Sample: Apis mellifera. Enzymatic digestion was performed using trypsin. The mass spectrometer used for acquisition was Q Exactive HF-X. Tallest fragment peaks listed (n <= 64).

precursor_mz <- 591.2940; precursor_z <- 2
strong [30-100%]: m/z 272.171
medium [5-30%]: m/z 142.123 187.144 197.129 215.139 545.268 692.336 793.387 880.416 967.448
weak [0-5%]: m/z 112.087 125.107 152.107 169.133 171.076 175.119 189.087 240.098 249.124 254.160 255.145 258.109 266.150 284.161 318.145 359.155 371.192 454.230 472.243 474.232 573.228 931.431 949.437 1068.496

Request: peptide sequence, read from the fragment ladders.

Charge 2+ and m/z 591.2940 put the neutral mass of the precursor at 1180.573 Da.

The y ladder begins at 19.018 (water plus a proton) and is read from the C-terminus:
y1 175.119: +156.101 = R
y2 272.171: +97.052 = P
y4 474.232: +202.061 = a gap consistent with A + M, or D + S
y5 545.268: +71.036 = A
y6 692.336: +147.068 = F
y7 793.387: +101.051 = T
y8 880.416: +87.029 = S
y9 967.448: +87.032 = S
y10 1068.496: +101.048 = T
Subtract the last y ion from the whole peptide (MH+): 113.08 = L/I

What the steps support is LTSSTFA<gap 202.061>PR; they leave the rest open. Each L may be isoleucine.

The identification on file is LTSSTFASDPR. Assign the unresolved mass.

SD accounts for the 202.061 gap (calc. 202.059).
The peptide's calculated mass is 1180.572 Da.

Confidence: 99%
Ions assigned:
| m/z | ion |
|---|---|
| 112.087 | immonium R-NH3 |
| 171.076 | int. TS-H2O |
| 175.119 | y1 |
| 187.144 | a2 |
| 189.087 | int. TS |
| 197.129 | b2-H2O |
| 215.139 | b2 |
| 249.124 | int. TF |
| 254.160 | y2-H2O |
| 255.145 | y2-NH3 |
| 272.171 | y2 |
| 284.161 | b3-H2O |
| 371.192 | b4-H2O |
| 472.243 | b5-H2O |
| 474.232 | y4 |
| 545.268 | y5 |
| 692.336 | y6 |
| 793.387 | y7 |
| 880.416 | y8 |
| 949.437 | y9-H2O |
| 967.448 | y9 |
| 1068.496 | y10 |